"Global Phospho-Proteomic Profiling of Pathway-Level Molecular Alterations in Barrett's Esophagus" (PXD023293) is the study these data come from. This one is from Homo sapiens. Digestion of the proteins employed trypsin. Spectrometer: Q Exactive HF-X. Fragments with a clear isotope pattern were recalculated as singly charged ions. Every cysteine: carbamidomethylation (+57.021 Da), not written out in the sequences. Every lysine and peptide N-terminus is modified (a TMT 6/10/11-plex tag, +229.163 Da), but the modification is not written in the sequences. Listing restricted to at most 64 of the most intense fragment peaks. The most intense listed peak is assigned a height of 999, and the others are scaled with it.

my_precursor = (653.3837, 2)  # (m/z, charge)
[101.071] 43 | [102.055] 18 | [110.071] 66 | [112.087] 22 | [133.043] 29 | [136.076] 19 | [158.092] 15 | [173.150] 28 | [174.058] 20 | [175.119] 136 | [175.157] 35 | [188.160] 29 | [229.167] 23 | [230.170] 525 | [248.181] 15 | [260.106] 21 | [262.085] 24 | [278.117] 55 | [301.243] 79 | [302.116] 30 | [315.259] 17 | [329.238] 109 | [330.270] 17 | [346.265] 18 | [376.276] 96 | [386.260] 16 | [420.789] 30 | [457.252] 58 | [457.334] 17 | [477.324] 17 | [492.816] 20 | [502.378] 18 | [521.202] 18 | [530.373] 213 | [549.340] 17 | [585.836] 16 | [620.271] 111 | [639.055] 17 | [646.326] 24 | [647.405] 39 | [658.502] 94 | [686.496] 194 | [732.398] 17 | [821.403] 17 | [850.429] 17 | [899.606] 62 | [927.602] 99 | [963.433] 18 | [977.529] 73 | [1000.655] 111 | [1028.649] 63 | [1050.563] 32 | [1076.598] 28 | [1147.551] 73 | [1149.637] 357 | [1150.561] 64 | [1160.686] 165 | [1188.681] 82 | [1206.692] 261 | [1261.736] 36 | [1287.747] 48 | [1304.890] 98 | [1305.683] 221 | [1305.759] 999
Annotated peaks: y2 +CV at 278.117, y6 at 620.271, y7 +K at 977.529, b1 +V at 329.238, b2 +K at 686.496, b4 2+ +PG at 420.789, b5 +S at 927.602, b6 +T at 1028.649, b7 +C at 1188.681, y2-H2O at 260.106, b7-H2O 2+ at 585.836, a1 at 301.243, a2 at 658.502, a5 at 899.606, a6 at 1000.655, a7 at 1160.686, prec at 1305.759, imm. C(cam) at 133.043, cleaved tag at 230.170
Peptide matches:
* VKPGSTCV (99%)
Modified residues: only the fixed ones
Precursor error: +0.0 ppm
Share of listed intensity explained: 55%
Bonds covered: 6 of 7
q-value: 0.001
Source protein: All-trans-retinol dehydrogenase [NAD(+)] ADH7 (ADH7, P40394)
Protein positions: 201-208
Protein's organism: Homo sapiens
Observed mass: 1304.753 Da
Termini: one end was not made by the enzyme